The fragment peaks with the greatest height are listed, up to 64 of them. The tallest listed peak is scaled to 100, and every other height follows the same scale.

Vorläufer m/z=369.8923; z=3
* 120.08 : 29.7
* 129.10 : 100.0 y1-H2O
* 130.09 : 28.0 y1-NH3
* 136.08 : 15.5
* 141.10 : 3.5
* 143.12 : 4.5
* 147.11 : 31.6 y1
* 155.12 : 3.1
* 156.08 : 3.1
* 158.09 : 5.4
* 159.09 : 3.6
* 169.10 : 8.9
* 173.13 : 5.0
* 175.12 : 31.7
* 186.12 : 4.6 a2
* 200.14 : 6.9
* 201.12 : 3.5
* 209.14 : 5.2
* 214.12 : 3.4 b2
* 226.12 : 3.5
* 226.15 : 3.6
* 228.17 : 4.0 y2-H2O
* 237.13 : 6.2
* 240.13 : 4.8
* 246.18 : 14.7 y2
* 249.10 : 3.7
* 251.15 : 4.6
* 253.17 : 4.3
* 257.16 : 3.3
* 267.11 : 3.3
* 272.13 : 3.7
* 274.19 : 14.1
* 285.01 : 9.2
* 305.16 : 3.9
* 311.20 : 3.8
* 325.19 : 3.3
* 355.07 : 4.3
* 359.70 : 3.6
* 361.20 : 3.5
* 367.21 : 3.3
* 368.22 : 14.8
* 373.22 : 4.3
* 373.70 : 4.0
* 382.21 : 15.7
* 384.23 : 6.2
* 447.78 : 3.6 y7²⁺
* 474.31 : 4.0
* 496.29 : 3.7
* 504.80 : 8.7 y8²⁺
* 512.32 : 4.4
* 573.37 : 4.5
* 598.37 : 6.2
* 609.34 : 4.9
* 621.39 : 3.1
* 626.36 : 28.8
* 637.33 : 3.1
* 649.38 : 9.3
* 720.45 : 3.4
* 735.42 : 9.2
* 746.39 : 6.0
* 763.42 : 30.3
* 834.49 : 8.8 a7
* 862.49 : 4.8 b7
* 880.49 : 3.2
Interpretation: VNIRIEHVK
Estimated probability: 0.95
PTMs: none; Elemental formula: C49H86N16O13; Theoretical neutral mass: 1106.6560 Da; Precursor error: -0.9 ppm; Matched intensity: 35%; Bond coverage: 4 of 8; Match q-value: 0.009; Order not shown by the fragments: I3-H7

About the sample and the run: Peptides were generated by digestion with trypsin. Fragmentation: HCD; instrument: Q Exactive.